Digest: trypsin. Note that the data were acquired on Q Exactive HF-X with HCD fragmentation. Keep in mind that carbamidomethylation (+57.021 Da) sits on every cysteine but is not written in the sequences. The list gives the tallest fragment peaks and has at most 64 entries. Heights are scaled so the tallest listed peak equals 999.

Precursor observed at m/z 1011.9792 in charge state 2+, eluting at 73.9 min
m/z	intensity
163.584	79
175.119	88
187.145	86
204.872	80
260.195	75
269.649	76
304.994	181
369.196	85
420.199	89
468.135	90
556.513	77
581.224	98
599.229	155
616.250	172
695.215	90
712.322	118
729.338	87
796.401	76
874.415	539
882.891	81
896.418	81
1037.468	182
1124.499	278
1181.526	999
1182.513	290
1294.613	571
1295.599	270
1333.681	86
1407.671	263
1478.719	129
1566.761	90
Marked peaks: 175.119 (y1); 420.199 (y3); 874.415 (y7); 1037.468 (y8); 1124.499 (y9); 1181.526 (y10); 1294.613 (y11); 1407.671 (y12); 1478.719 (y13); 616.250 (b6); 729.338 (b7); 599.229 (b6-NH3); 712.322 (b7-NH3)
Sequence: LDNDSALLGSYPLEDNMR
Match probability: 0.99
Intensity explained: 65%; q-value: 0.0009; Measured neutral mass: 2021.944 Da; Order taken from the database: L1-S5, P12-D15, N16-M17